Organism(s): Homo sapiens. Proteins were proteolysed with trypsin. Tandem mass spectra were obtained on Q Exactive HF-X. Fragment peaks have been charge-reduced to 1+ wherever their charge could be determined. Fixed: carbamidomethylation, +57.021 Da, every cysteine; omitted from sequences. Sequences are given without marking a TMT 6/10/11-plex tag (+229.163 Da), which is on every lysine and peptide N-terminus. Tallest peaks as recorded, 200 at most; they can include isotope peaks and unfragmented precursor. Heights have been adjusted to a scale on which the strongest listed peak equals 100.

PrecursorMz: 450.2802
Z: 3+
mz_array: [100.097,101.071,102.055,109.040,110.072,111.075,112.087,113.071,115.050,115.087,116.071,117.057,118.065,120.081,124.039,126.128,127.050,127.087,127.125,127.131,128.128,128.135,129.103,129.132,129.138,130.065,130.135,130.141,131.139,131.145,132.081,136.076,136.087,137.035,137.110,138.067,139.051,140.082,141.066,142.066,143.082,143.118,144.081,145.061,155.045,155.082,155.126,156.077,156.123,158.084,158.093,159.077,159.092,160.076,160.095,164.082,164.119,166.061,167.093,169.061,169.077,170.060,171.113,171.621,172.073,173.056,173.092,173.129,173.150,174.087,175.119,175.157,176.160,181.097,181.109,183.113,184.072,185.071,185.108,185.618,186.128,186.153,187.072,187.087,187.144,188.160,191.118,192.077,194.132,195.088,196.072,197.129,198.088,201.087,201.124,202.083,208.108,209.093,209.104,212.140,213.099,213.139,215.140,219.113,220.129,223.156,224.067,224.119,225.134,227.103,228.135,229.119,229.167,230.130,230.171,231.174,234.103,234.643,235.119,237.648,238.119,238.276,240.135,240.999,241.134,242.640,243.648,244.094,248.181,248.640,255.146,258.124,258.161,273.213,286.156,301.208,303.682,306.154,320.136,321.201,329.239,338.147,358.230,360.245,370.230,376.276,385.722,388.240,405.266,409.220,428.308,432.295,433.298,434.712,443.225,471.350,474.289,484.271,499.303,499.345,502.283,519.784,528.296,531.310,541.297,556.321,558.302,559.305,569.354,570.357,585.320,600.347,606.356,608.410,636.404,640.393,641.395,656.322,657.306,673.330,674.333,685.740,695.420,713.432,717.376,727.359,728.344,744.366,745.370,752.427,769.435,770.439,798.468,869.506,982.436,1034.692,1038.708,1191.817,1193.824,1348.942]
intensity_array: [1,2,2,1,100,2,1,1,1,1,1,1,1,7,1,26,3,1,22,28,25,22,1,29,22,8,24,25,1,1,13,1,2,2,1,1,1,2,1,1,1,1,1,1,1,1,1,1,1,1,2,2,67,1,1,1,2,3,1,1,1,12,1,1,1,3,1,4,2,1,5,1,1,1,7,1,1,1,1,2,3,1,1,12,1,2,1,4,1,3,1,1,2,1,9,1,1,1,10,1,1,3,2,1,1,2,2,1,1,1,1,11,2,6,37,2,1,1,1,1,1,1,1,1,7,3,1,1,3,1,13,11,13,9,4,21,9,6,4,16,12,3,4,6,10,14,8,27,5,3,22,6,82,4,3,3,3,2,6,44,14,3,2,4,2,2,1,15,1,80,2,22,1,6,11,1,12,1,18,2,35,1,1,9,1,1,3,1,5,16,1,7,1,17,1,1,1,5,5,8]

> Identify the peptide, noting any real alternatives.
VVAHLTVQPR
Match confidence: 99%

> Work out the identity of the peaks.
101.071 [imm. Q]; 110.072 [imm. H]; 111.075 [imm. H isotope]; 112.087 [imm. R-NH3]; 126.128 [tag reporter]; 127.125 [tag reporter]; 127.131 [tag reporter]; 128.128 [tag reporter]; 128.135 [tag reporter]; 129.132 [tag reporter]; 129.138 [tag reporter]; 130.135 [tag reporter]; 130.141 [tag reporter]; 131.139 [tag reporter]; 131.145 [tag reporter]; 158.093 [y1-NH3]; 175.119 [y1]; 230.171 [intact tag]; 231.174 [intact tag isotope]; 255.146 [y2-NH3]; 329.239 [b1]; 428.308 [b2]; 471.350 [a3]; 499.303 [y4]; 499.345 [b3]; 600.347 [y5]; 608.410 [a4]; 636.404 [b4]; 695.420 [y6-H2O]; 713.432 [y6]

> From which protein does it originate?
Peroxidasin homolog (PXDN, Q92626), residues 513 to 522.

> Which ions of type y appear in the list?
y1, y4, y5 and y6.

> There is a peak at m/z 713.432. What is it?
That peak, m/z 713.432, is y6: the last 6 residues (LTVQPR), charge 1+.